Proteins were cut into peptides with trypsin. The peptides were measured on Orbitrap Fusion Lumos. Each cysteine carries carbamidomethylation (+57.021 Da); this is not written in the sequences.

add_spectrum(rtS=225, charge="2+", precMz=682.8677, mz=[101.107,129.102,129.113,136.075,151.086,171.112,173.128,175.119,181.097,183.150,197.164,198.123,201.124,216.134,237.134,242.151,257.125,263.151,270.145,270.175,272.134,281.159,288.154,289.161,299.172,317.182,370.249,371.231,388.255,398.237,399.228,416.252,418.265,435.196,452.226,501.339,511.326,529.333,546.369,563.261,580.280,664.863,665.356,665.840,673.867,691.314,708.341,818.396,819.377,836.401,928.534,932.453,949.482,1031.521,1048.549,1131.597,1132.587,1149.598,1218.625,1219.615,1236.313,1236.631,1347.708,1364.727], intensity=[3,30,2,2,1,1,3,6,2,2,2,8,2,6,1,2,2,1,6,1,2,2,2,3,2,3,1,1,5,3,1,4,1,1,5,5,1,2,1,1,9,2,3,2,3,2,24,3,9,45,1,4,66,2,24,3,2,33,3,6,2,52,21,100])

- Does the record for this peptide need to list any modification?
  Nope.

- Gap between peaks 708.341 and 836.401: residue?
  Spacing 128.060 -> glutamine (Q), residue mass 128.059.

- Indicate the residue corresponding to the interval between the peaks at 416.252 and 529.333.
  Observed 113.081, residue mass 113.084, matched to leucine or isoleucine (L/I).

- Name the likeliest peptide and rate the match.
  KSTVLQQQYNR, 0.99

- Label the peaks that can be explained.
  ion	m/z
a1	101.107
R immonium	129.113
Y immonium	136.075
internal TV-CO	173.128
y1	175.119
b2-H2O	198.123
internal TV	201.124
b2	216.134
internal LQ	242.151
internal QQ	257.125
internal STV-H2O	270.145
y2-NH3	272.134
internal STV	288.154
y2	289.161
b3-H2O	299.172
b3	317.182
a4	388.255
b4-H2O	398.237
b4-NH3	399.228
b4	416.252
y3-NH3	435.196
y3	452.226
a5	501.339
b5-H2O	511.326
b5	529.333
y4-NH3	563.261
y4	580.280
precursor-H2O(2+)	673.867
y5-NH3	691.314
y5	708.341
y6-NH3	819.377
y6	836.401
y7-NH3	932.453
y7	949.482
y8-NH3	1031.521
y8	1048.549
y9-H2O	1131.597
y9	1149.598
y10-H2O	1218.625
y10	1236.631
precursor	1364.727

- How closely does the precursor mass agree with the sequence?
  We calculate m/z 682.8677, so the error is 0.0 ppm.

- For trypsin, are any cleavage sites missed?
  The number of missed sites is 1: after K1.